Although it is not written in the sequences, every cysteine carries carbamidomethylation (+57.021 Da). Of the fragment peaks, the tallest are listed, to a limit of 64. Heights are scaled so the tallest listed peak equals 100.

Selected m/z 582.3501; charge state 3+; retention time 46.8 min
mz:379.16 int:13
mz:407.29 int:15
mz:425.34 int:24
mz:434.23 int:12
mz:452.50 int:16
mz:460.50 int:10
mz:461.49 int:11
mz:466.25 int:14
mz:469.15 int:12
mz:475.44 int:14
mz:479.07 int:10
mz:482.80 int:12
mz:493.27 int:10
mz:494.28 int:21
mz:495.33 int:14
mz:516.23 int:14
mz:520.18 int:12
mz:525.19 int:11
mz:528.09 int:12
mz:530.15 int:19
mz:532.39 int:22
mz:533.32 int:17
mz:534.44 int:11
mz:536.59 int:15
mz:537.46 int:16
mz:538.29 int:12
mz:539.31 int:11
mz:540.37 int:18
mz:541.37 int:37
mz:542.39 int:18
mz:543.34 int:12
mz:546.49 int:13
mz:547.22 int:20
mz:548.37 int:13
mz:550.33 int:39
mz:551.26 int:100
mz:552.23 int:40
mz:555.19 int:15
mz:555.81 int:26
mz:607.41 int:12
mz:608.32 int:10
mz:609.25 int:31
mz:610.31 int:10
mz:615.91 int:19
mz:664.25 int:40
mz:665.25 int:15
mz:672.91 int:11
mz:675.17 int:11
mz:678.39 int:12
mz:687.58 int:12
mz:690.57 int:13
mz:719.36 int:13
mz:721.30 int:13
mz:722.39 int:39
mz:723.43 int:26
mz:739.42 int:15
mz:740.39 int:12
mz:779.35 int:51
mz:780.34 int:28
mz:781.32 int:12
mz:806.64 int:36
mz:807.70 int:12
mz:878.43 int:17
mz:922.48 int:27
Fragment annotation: 494.28 is y5, 551.26 is y6, 664.25 is y7, 779.35 is y8, 878.43 is y9, 690.57 is y13²⁺, 806.64 is y15²⁺, 739.42 is b6, 434.23 is b7²⁺, 541.37 is b9²⁺, 722.39 is b6-NH3, 552.23 is y6 M+1, 665.25 is y7 M+1, 780.34 is y8 M+1
Putative peptide: K[Label:2H(4)]TK[Label:2H(4)]PYIQVDIGGGQTK[Label:2H(4)] (99%)
Molecular formula: C77H117[2H]12N21O24 | Precursor mass error: +0.7 ppm | Matched intensity: 38% | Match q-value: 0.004 | Source protein: Endoplasmic reticulum chaperone BiP (HSPA5, P11021) | Measured neutral mass: 1744.028 Da | Order taken from the database: T2-K3, P4-I6, G12-K16

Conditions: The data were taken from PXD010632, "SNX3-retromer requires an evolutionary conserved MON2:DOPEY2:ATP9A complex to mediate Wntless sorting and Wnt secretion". Organism of origin: Homo sapiens. Sample conditions: strain: RPE-1; material: cell lysate; extract: GFP nanotrap immunoprecipitation; silac channels: GFP (light), GFP-SNX3 (medium), GFP-SNX12 (heavy). Protease for the digest: trypsin. Instrument used: LTQ Orbitrap Velos. Fragmentation used: CID. MS2 resolution: low (0.5 m/z tolerance).